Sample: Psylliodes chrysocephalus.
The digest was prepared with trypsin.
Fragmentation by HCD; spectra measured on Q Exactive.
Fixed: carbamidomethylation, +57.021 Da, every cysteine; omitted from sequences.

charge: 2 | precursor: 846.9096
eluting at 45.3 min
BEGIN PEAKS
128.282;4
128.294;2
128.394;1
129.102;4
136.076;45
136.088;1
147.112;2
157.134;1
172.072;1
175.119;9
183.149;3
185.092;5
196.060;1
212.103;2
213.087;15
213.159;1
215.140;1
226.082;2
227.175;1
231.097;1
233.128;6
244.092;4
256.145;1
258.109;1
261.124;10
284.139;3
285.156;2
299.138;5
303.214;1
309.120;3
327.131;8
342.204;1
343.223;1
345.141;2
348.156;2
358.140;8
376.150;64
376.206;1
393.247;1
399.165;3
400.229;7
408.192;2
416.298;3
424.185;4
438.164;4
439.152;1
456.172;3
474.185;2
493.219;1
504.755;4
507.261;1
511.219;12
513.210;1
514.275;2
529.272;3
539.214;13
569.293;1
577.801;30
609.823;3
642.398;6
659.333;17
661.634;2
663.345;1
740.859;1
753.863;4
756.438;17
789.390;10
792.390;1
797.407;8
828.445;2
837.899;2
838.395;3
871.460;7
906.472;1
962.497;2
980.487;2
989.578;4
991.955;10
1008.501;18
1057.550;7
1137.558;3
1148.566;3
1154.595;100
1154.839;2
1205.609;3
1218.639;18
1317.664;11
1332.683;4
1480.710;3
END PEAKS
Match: DPYYPWDNPELKR (prob. 90%)
Mods: none; Mass error: +6.1 ppm; Intensity explained: 73%; Cleavages seen: 11 of 12; From protein: NADH dehydrogenase [ubiquinone] 1 beta subcomplex subunit 8, mitochondrial (PSYICH_LOCUS11089, A0A9P0CZ06); Observed mass: 1691.805 Da; Residues the ladder does not order: P9-E10
Annotated peaks:
136.076,imm Y
175.119,y1
185.092,a2
212.103,internal NP
213.087,b2
233.128,internal PY-CO
256.145,internal PW-CO
261.124,internal PY
284.139,internal PW
303.214,y2
327.131,internal DNP
348.156,a3
358.140,b3-H2O
376.150,b3
399.165,internal PWD
416.298,y3
424.185,internal PYY
456.172,internal DNPE
511.219,a4
513.210,internal PWDN
529.272,y8++
539.214,b4
569.293,y9-NH3++
577.801,y9++
642.398,y5
659.333,y10++
740.859,y11++
756.438,y6
789.390,y12++
837.899,prec-H2O++
838.395,prec-NH3++
871.460,y7
1057.550,y8
1137.558,y9-NH3
1154.595,y9
1317.664,y10
1480.710,y11